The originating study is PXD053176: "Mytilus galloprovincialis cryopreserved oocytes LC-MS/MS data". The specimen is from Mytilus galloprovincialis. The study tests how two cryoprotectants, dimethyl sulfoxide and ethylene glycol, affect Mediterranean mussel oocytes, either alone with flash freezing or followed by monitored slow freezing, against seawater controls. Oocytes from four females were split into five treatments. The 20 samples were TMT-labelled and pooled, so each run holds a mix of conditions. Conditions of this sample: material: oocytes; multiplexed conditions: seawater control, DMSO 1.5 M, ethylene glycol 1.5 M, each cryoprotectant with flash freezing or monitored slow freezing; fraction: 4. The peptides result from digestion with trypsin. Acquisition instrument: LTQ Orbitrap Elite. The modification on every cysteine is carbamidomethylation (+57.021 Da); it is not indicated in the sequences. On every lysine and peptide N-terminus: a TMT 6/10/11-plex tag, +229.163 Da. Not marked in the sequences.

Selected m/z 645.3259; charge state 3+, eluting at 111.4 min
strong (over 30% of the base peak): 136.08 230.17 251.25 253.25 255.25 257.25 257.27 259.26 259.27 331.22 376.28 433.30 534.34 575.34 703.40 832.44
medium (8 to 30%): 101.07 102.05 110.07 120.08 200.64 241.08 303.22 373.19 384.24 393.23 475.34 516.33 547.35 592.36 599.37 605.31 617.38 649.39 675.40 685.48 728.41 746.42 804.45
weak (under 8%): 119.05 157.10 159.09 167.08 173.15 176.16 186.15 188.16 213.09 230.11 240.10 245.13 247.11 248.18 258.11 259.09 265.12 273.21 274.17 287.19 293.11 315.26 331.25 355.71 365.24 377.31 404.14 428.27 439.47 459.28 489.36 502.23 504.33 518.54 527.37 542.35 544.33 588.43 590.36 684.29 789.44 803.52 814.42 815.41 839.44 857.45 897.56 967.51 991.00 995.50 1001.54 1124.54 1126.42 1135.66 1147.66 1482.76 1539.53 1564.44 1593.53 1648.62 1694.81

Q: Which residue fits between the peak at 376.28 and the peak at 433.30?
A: A residue mass of 57.02, that of glycine (G), matches the observed gap of 57.02.

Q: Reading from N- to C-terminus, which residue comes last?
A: Lysine (K).

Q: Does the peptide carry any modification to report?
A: Yes. Reportable: oxidation on M9.

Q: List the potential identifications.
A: TPFQEYEEM(ox)TGK, almost certain

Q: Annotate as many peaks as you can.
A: {"imm. Q": 101.07, "imm. E": 102.05, "imm. F": 120.08, "imm. Y": 136.08, "intact tag": 230.17, "a1": 303.22, "b1": 331.22, "int. PFQ": 373.19, "y1": 376.28, "b2": 428.27, "y2": 433.30, "int. PFQE": 502.23, "y3-H2O": 516.33, "y3": 534.34, "a3": 547.35, "b3": 575.34, "y4-CH4SO": 617.38, "a4": 675.40, "b4": 703.40, "y5-CH4SO": 746.42, "a5": 804.45, "b5-H2O": 814.42, "b5-NH3": 815.41, "b5": 832.44, "a6": 967.51, "b6": 995.50, "b7": 1124.54}